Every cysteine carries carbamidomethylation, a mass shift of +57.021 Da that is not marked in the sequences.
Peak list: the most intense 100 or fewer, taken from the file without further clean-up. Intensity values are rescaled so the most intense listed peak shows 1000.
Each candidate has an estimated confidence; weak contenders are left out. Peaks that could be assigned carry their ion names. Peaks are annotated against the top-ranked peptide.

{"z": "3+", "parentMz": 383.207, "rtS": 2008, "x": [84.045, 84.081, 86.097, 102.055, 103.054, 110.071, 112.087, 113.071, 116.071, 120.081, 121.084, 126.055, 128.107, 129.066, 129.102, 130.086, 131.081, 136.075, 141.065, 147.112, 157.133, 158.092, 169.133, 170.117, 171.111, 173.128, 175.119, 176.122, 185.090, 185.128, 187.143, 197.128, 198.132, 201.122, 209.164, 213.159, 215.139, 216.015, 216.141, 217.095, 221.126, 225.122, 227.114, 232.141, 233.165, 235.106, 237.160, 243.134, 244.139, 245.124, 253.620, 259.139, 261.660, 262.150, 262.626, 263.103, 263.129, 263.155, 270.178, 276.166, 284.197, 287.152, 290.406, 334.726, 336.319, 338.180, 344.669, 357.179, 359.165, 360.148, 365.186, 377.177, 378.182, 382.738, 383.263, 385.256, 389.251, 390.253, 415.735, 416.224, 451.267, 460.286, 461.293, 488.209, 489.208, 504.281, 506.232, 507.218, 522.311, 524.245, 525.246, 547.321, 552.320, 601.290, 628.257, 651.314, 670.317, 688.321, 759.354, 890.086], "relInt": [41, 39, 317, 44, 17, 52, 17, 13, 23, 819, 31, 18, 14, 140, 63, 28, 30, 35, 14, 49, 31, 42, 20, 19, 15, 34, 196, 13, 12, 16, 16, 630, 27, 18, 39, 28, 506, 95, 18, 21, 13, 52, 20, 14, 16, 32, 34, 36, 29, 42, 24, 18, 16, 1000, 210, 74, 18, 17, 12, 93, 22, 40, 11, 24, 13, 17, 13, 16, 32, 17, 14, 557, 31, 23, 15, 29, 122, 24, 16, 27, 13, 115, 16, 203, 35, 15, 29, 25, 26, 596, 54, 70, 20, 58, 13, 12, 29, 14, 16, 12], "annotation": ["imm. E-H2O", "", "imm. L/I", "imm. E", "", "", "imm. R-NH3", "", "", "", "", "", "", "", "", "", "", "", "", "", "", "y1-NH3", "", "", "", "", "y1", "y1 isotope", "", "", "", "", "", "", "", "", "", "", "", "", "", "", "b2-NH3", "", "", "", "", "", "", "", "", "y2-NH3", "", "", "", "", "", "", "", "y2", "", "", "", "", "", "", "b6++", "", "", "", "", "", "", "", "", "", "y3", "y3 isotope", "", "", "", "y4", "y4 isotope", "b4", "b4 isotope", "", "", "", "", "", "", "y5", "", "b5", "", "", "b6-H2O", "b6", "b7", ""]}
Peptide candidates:
* SREDLSALTR (confidence 0.99)
Formula: C46H82N16O18 | Calculated monoisotopic mass: 1146.5993 Da | Intensity explained: 19% | Cleavages seen: 6 of 9 | Source protein: Tight junction protein ZO-3 (Tjp3, Q9QXY1) | Measured neutral mass: 1146.599 Da | Order taken from the database: S1-D4

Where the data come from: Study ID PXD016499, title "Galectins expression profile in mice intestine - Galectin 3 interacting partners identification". The sample material stems from Mus musculus. Sample conditions: strain: C57BL/6; material: jejunum enterocytes. Cleaved with trypsin. Fragmentation: HCD.